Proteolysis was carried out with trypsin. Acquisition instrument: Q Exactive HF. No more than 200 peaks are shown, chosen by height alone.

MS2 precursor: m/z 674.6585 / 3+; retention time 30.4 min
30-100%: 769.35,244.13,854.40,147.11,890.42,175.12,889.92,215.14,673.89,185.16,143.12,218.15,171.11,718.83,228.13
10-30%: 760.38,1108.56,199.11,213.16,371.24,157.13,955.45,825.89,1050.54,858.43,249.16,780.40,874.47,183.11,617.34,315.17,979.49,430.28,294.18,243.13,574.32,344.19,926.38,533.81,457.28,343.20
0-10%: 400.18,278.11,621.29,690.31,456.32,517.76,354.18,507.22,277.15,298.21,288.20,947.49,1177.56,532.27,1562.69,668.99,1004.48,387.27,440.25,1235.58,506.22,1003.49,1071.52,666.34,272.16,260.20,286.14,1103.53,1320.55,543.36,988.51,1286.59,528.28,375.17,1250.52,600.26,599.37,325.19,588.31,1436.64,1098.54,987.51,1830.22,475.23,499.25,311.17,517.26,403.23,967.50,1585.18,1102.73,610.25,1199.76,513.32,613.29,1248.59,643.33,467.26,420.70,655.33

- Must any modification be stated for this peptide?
  No, there is none to report.

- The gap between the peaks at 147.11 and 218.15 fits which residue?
  gap=71.04; residue=alanine (A); residue mass=71.04

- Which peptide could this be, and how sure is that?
  SGVAGITGGSSDMRDVENAAK, 99%

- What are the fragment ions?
  y15²⁺: 769.35
b3: 244.13
y17²⁺: 854.40
y1: 147.11
y18²⁺+i: 890.42
y18²⁺: 889.92
y2: 218.15
y14²⁺: 718.83
internal-GVA: 228.13
y16²⁺: 825.89
b4: 315.17
internal-AGIT: 343.20
y13²⁺: 690.31
b5-H2O: 354.18
y5: 532.27
parent-NH3³⁺: 668.99
y3-NH3: 272.16
y14: 1436.64
y9²⁺: 517.26
y4: 403.23
b6-H2O: 467.26

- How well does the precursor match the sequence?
  The computed m/z is 674.6567; the error is therefore +2.6 ppm.

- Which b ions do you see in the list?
  b3 and b4.

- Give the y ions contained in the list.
  y1, y2, y4, y5, y9, y13, y14, y15, y16, y17 and y18.